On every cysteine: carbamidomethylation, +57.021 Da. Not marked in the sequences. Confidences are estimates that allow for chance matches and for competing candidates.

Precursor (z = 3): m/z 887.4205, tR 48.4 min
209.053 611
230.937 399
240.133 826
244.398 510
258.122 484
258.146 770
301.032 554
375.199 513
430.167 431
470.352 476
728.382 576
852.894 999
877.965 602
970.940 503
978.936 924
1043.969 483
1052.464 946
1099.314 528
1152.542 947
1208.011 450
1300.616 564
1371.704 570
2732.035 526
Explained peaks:
240.133,b3-H2O
258.146,b3
728.382,y5
852.894,y15^2
978.936,y17^2
1043.969,y18-NH3^2
1052.464,y18^2
1152.542,y20^2
Candidate: GVTVTVFHDTNPGNHGPSDSFYRR (prob. 90%)
PTMs: none | Cleavages seen: 6 of 23 | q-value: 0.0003 | Organism: Nitrospira moscoviensis | Precursor neutral mass: 2659.240 Da | Order taken from the database: G1-T3, T5-V6, H8-D9, T10-D19, S20-R24

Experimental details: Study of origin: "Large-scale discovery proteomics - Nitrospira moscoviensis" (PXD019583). Material from Nitrospira moscoviensis was analysed. Sample conditions: run type: fraction series; strain: M-1; genome: NZ_CP011801.1; material: cells; medium: NOB mineral salts medium with nitrite; setting: membrane bioreactor, steady state; extract: soluble protein fraction, high pH reversed-phase fractionated; fraction: high pH fraction 6. Protein cleavage by trypsin. Recorded on Q Exactive.